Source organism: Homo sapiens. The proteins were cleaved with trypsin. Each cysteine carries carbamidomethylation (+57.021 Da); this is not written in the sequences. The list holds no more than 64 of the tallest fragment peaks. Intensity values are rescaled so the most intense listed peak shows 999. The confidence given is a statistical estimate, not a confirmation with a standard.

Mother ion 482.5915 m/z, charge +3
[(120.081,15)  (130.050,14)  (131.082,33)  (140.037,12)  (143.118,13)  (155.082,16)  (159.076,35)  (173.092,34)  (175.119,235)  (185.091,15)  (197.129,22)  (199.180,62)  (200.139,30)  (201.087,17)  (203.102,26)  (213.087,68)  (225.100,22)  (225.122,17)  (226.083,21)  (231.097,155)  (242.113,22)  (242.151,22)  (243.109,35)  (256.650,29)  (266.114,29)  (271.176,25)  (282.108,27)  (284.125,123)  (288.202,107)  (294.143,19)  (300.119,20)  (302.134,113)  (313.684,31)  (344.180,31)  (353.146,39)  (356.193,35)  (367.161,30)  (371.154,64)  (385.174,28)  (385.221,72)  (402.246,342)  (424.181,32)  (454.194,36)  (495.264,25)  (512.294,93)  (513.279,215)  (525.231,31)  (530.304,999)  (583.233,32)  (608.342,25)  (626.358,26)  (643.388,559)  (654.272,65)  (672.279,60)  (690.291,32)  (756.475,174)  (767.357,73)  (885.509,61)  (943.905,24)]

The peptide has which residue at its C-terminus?
The residue is arginine (R).

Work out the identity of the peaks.
| m/z | ion |
|---|---|
| 175.119 | y1 |
| 288.202 | y2 |
| 402.246 | y3 |
| 530.304 | y4 |
| 643.388 | y5 |
| 756.475 | y6 |
| 885.509 | y7 |
| 159.076 | b2 |
| 690.291 | b7 |
| 271.176 | y2-NH3 |
| 385.221 | y3-NH3 |
| 512.294 | y4-H2O |
| 513.279 | y4-NH3 |
| 626.358 | y5-NH3 |
| 313.684 | y5-NH3(2+) |
| 242.113 | b3-H2O |
| 371.154 | b4-H2O |
| 672.279 | b7-H2O |
| 131.082 | a2 |
| 155.082 | AT-H2O internal |
| 173.092 | AT internal |
| 201.087 | EA internal |
| 203.102 | TE-CO internal |
| 213.087 | TE-H2O internal |
| 231.097 | TE internal |
| 242.151 | LQ internal |
| 243.109 | QN internal |
| 284.125 | TEA-H2O internal |
| 302.134 | TEA internal |
| 344.180 | TEL internal |
| 356.193 | LQN internal |

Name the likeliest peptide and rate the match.
ASTEATELLQNIR
Probability: 99%
Next best: n/a

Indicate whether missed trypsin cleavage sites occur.
None were missed.

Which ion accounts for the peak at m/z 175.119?
What appears at m/z 175.119 is y1, namely the last residue (R), charge 1+.